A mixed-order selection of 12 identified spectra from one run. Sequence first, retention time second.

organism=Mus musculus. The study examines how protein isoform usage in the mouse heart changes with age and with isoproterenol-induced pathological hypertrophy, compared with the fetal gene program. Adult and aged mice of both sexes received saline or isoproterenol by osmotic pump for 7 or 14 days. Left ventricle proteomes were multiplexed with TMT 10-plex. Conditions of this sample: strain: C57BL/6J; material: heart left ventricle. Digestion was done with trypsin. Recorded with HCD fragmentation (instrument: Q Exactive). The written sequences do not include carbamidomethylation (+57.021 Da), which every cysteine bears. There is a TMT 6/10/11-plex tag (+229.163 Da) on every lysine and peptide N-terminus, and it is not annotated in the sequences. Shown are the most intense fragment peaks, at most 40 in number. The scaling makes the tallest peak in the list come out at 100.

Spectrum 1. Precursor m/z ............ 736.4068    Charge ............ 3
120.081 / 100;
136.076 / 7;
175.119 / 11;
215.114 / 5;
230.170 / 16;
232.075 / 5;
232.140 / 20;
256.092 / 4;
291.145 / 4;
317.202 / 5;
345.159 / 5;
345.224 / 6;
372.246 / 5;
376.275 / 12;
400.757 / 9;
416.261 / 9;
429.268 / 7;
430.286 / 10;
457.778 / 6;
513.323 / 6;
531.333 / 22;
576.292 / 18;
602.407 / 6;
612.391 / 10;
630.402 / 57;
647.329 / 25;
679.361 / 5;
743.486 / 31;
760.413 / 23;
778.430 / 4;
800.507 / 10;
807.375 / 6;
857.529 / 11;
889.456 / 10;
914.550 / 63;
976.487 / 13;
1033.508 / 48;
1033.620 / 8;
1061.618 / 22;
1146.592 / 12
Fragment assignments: y1 +R 175.119 | y2 +G 232.140 | y3 +L 345.224 | y4 +A 416.261 | y5 +C 576.292 | y6 +A 647.329 | y7 +L 760.413 | y8 +E 889.456 | y9 +S 976.487 | y10 +G 1033.508 | y11 +L 1146.592 | b1 +S 317.202 | b2 +I 430.286 | b3 +T 531.333 | b4 +V 630.402 | b5 +I 743.486 | b6 +G 800.507 | b7 +G 857.529 | b8 +G 914.550 | b9 +F 1061.618 | y2-NH3 215.114 | b3-H2O 513.323 | b4-H2O 612.391 | a4 602.407 | a9 1033.620 | internal AC 232.075 | internal LAC 345.159 | Imm-F 120.081 | intact tag 230.170
Leading candidate: SITVIGGGFLGSELACALGR (confidence 99%)
Eluted at 86.5 min

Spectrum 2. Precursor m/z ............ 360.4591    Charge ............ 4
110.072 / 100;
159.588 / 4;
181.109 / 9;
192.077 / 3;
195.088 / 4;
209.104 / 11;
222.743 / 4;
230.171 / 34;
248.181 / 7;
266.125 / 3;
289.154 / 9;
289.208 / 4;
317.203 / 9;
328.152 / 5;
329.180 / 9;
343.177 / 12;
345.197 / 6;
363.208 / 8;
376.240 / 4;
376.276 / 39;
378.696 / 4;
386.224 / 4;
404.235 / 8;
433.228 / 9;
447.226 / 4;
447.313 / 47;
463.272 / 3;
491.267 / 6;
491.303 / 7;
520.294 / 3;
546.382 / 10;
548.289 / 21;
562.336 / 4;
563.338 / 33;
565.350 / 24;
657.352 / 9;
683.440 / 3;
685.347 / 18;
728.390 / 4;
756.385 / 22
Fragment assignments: y1 +K 376.276 | y2 +A 447.313 | y3 +V 546.382 | y4 +H 683.440 | b1 +S 317.203 | b2 +S 404.235 | b3 +S 491.267 | b4 +G 548.289 | b5 +H 685.347 | b5^2+ 343.177 | b6 +A 756.385 | b6^2+ 378.696 | b7^2+ +H 447.226 | b2-H2O 386.224 | a1 289.208 | a2 376.240 | a3 463.272 | a4 520.294 | a5 657.352 | a6 728.390 | internal HA-CO 181.109 | internal GH 195.088 | internal HA 209.104 | internal GHA 266.125 | Imm-H 110.072 | intact tag 230.171
Leading candidate: SSSGHAHVAK (confidence 99%)
Eluted at 14.1 min

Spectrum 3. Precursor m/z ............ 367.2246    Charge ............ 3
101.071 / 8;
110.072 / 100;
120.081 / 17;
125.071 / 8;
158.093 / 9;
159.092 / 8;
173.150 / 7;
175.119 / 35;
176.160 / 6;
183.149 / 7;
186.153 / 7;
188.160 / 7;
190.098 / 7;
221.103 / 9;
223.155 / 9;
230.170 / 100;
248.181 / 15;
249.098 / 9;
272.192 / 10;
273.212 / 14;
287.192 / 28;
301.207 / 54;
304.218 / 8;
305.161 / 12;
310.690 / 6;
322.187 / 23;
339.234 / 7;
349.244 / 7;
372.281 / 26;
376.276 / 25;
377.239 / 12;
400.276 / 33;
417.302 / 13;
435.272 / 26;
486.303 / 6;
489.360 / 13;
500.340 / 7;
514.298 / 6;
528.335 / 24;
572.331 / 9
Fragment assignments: y1 +R 175.119 | y2 +F 322.187 | y3 +I 435.272 | y4 +H 572.331 | b1 +G 287.192 | b2 +I 400.276 | b3 +Q 528.335 | y1-NH3 158.093 | y2-NH3 305.161 | a2 372.281 | a3 500.340 | Imm-Q 101.071 | Imm-H 110.072 | Imm-F 120.081 | intact tag 230.170
Leading candidate: GIQHIFR (confidence 99%)
Eluted at 32.7 min

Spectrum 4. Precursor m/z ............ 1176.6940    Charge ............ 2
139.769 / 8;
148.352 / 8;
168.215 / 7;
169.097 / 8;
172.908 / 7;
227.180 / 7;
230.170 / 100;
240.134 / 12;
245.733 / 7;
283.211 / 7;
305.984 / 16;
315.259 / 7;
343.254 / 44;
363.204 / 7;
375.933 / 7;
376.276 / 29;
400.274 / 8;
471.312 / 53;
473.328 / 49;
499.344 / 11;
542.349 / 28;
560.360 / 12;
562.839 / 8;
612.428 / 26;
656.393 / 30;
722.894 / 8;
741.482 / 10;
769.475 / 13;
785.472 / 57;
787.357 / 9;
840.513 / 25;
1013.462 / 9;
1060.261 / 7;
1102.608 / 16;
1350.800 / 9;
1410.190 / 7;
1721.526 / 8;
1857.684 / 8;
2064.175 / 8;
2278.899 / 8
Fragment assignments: y1 +K 376.276 | y2 +P 473.328 | y3 +S 560.360 | y6 +PGA 785.472 | b1 +L 343.254 | b2 +Q 471.312 | b3 +A 542.349 | b4 +N 656.393 | b5 +L 769.475 | b6 +A 840.513 | b8 +FD 1102.608 | a1 315.259 | a5 741.482 | internal PA 169.097 | internal PAA 240.134 | intact tag 230.170
Leading candidate: LQANLAFDPAALLPGASPK (confidence 99%)
Eluted at 83.7 min

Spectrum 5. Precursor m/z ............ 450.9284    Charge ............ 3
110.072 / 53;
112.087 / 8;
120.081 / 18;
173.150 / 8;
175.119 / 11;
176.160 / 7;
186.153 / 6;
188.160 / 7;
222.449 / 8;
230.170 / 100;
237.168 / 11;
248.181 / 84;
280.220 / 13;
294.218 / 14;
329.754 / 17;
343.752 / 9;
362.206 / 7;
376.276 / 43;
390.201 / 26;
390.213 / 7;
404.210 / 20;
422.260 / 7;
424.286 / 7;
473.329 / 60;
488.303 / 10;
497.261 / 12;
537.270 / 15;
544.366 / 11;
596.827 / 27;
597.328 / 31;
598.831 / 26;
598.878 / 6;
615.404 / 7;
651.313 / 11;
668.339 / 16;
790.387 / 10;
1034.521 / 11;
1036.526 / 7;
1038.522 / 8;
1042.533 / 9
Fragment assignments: y1 +K 376.276 | y2 +P 473.329 | y2^2+ 237.168 | y3 +A 544.366 | b1 +C 390.201 | b2 +F 537.270 | b3 +N 651.313 | b4^2+ +R 404.210 | b4-NH3 790.387 | a1 362.206 | Imm-R-NH3 112.087 | Imm-F 120.081 | intact tag 230.170
Leading candidate: CFNRAPK (confidence 99%)
Eluted at 26.7 min

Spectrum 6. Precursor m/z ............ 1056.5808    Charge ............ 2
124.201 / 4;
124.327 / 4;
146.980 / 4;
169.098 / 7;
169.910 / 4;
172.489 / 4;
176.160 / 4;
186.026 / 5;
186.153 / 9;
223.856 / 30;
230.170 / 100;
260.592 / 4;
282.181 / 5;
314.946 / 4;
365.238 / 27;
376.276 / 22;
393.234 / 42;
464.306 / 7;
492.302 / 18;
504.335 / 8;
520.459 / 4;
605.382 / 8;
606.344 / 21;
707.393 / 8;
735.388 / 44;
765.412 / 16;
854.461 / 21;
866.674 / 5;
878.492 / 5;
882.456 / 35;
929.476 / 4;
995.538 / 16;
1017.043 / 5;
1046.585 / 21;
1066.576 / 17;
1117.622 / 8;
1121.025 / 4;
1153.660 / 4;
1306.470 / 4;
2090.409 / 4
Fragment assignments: y1 +K 376.276 | y2 +Q 504.335 | y3 +T 605.382 | y4 +C 765.412 | y5 +L 878.492 | y7 +PA 1046.585 | y8 +A 1117.622 | b1 +Y 393.234 | b2 +V 492.302 | b3 +N 606.344 | b4 +E 735.388 | b5 +F 882.456 | b6 +L 995.538 | b7 +A 1066.576 | a1 365.238 | a2 464.306 | a4 707.393 | a5 854.461 | internal AP 169.098 | internal LAP 282.181 | intact tag 230.170
Leading candidate: YVNEFLAPALCTQK (confidence 99%)
Eluted at 68.4 min

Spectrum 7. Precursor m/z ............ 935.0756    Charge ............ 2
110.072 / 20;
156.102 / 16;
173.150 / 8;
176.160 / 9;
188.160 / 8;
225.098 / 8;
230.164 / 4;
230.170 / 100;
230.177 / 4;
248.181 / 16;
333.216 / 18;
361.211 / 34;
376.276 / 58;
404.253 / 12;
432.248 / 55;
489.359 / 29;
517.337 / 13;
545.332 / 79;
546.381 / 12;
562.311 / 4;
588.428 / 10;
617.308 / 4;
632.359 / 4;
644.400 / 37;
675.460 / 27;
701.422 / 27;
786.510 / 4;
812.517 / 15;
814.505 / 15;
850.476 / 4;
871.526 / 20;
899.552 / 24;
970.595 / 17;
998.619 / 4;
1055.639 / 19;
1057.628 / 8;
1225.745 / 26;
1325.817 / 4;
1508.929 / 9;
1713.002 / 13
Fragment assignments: y1 +K 376.276 | y2 +L 489.359 | y3 +V 588.428 | y4 +S 675.460 | y5 +H 812.517 | y6 +S 899.552 | y7 +V 998.619 | y8 +G 1055.639 | y10 +GL 1225.745 | y13 +ALV 1508.929 | b1 +M 361.211 | b2 +A 432.248 | b3 +L 545.332 | b4 +V 644.400 | b5 +G 701.422 | b6 +L 814.505 | b7 +G 871.526 | b8 +V 970.595 | b9 +S 1057.628 | b11-H2O^2+ 632.359 | a1 333.216 | a2 404.253 | a3 517.337 | a6 786.510 | internal SH 225.098 | Imm-H 110.072 | intact tag 230.170
Leading candidate: MALVGLGVSHSVLK (confidence 99%)
Eluted at 59.2 min

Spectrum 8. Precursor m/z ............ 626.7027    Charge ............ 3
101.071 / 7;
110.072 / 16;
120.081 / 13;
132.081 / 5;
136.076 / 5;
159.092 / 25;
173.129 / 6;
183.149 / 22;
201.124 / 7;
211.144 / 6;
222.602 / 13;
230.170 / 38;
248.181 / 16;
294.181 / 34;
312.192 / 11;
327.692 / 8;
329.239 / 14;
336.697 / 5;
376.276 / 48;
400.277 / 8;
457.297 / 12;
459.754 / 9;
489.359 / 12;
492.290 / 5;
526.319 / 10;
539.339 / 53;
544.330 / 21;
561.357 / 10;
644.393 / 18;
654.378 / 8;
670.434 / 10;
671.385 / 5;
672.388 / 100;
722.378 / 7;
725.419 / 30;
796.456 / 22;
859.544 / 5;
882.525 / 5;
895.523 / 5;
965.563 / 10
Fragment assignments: y1 +K 376.276 | y2 +Y 539.339 | y3 +W 725.419 | y4 +A 796.456 | y5 +V 895.523 | b1 +V 329.239 | b2 +A 400.277 | b3 +G 457.297 | b4 +S 544.330 | b5 +Q 672.388 | b7 +PI 882.525 | b4-H2O 526.319 | b5-H2O 654.378 | b8-H2O 965.563 | a5 644.393 | internal TV-CO 173.129 | internal PI-CO 183.149 | internal TV 201.124 | internal PI 211.144 | internal PIT-H2O 294.181 | internal PIT 312.192 | Imm-Q 101.071 | Imm-Y 136.076 | Imm-W 159.092 | intact tag 230.170
Leading candidate: VAGSQPITVAWYK (confidence 99%)
Eluted at 61.4 min

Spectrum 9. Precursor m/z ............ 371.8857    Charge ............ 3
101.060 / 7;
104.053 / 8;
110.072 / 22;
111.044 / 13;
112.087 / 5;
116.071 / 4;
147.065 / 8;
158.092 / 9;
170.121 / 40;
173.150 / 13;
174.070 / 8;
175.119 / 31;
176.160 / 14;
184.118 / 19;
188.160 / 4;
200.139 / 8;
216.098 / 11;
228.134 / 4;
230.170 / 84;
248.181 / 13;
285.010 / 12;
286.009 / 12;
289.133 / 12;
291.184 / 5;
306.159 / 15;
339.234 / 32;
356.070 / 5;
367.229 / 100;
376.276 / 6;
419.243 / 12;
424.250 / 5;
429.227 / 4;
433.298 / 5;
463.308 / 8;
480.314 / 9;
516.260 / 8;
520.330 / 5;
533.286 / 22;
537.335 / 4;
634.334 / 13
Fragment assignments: y1 +R 175.119 | y2 +M 306.159 | y3 +L 419.243 | y4 +N 533.286 | y5 +T 634.334 | b1 +H 367.229 | b1^2+ 184.118 | b2 +I 480.314 | b3^2+ +T 291.184 | y1-NH3 158.092 | y2-NH3 289.133 | y4-NH3 516.260 | a1 339.234 | internal NL-CO 200.139 | internal TN 216.098 | internal NL 228.134 | Imm-M 104.053 | Imm-H 110.072 | Imm-R-NH3 112.087 | intact tag 230.170
Leading candidate: HITNLMR (confidence 99%)
Eluted at 29.1 min

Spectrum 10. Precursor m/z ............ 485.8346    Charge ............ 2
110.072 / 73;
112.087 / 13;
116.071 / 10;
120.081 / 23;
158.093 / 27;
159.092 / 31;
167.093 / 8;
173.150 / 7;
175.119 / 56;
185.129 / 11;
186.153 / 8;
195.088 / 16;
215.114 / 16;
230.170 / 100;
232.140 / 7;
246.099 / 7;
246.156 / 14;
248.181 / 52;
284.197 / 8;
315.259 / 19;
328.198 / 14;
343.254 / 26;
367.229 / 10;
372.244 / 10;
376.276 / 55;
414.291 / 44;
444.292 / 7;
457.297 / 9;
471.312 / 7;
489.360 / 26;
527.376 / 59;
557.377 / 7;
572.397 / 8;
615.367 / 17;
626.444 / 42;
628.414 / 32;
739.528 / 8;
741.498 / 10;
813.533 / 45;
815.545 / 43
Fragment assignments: y1 +R 175.119 | y2 +G 232.140 | y4 +VL 444.292 | y5 +I 557.377 | y6 +A 628.414 | b1 +I 343.254 | b2 +A 414.291 | b3 +I 527.376 | b4 +V 626.444 | b5 +L 739.528 | y1-NH3 158.093 | y2-NH3 215.114 | y3-NH3 328.198 | a1 315.259 | internal AIV 284.197 | Imm-R-NH3 112.087 | intact tag 230.170
Leading candidate: IAIVLGR (confidence 99%)
Eluted at 53.0 min

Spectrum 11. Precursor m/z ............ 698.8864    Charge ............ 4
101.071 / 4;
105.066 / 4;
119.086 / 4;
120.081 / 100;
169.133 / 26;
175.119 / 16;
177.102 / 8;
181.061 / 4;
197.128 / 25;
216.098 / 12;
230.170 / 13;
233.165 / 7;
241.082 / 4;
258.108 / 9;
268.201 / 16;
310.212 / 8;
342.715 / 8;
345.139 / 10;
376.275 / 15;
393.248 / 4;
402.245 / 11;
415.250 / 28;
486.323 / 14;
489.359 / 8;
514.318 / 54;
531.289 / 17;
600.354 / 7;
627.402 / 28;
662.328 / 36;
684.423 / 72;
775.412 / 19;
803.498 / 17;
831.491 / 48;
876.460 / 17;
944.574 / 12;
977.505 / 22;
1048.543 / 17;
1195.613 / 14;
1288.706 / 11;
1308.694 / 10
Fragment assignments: y1 +R 175.119 | y3 +NI 402.245 | y4 +E 531.289 | y5 +M 662.328 | y6 +I 775.412 | y7 +T 876.460 | y8 +T 977.505 | y9 +A 1048.543 | y10 +F 1195.613 | y11 +L 1308.694 | b2 +GQ 415.250 | b3 +V 514.318 | b4 +I 627.402 | b5 +G 684.423 | b6 +F 831.491 | b7 +I 944.574 | b10 +SQE 1288.706 | a3 486.323 | a6 803.498 | internal PV-CO 169.133 | internal PV 197.128 | internal SQ 216.098 | internal QE 258.108 | internal PVL 310.212 | internal SQE 345.139 | Imm-Q 101.071 | Imm-F 120.081 | intact tag 230.170
Leading candidate: GQVIGFISQEPVLFATTIMENIR (confidence 99%)
Eluted at 103.3 min

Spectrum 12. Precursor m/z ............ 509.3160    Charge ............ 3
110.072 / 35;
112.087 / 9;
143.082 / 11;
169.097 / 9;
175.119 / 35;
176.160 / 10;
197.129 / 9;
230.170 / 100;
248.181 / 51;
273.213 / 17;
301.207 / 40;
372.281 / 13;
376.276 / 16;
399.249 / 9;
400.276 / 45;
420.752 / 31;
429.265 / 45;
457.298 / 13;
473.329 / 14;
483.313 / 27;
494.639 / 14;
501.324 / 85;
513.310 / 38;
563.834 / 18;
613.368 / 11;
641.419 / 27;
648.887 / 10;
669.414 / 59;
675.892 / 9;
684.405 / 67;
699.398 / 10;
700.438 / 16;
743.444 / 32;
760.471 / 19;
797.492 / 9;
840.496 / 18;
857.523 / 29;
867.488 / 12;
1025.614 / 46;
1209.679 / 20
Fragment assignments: y1 +R 175.119 | y4 +PMK 760.471 | y5 +P 857.523 | y5^2+ 429.265 | y7 +PA 1025.614 | y7^2+ 513.310 | y8^2+ +T 563.834 | y9^2+ +V 613.368 | b1 +A 301.207 | b2 +V 400.276 | b3 +T 501.324 | b5 +PA 669.414 | y4-NH3 743.444 | y5-NH3 840.496 | y5-NH3^2+ 420.752 | b3-H2O 483.313 | a1 273.213 | a2 372.281 | a3 473.329 | a5 641.419 | internal PA 169.097 | Imm-R-NH3 112.087 | intact tag 230.170
Leading candidate: AVTPAPPMKR (confidence 99%)
Eluted at 33.6 min